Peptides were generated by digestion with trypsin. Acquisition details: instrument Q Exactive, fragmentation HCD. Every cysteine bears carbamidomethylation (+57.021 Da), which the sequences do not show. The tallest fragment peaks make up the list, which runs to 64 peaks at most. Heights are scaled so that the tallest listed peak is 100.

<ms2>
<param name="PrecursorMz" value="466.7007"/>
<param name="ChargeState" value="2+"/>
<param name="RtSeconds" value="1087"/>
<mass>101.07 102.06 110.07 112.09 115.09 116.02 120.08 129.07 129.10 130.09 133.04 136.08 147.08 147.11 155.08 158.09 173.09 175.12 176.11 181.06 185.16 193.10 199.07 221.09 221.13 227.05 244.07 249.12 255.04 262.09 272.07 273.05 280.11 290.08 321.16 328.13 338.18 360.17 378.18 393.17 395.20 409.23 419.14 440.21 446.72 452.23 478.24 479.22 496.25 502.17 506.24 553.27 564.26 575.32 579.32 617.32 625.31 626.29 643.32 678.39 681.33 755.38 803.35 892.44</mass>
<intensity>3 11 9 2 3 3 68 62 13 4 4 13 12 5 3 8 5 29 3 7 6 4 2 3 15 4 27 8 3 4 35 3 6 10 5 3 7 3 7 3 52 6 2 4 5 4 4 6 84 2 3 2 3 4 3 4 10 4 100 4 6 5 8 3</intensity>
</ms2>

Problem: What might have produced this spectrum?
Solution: ECFTGYR
Match confidence: 99%
Alternative assignments: none in contention

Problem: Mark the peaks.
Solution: 175.12 is y(1), 338.18 is y(2), 395.20 is y(3), 496.25 is y(4), 643.32 is y(5), 803.35 is y(6), 290.08 is b(2), 158.09 is y(1)-NH3, 321.16 is y(2)-NH3, 378.18 is y(3)-NH3, 478.24 is y(4)-H2O, 479.22 is y(4)-NH3, 625.31 is y(5)-H2O, 626.29 is y(5)-NH3, 393.17 is y(6)-H2O²⁺, 272.07 is b(2)-H2O, 419.14 is b(3)-H2O, 102.06 is a(1), 262.09 is a(2), 193.10 is internal GY-CO, 221.09 is internal GY, 221.13 is internal FT-CO, 249.12 is internal FT, 112.09 is immonium R-NH3, 120.08 is immonium F, 133.04 is immonium C(cam), 136.08 is immonium Y

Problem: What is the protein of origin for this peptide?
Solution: Trimethyllysine dioxygenase, mitochondrial (TMLHE, Q9NVH6), residues 392 to 398.

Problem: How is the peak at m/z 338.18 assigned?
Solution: m/z 338.18 is assigned as y(2), that is, the last 2 residues (YR), charge 1+.

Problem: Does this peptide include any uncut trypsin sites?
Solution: Missed sites: 0.

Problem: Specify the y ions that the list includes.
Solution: y1, y2, y3, y4, y5 and y6.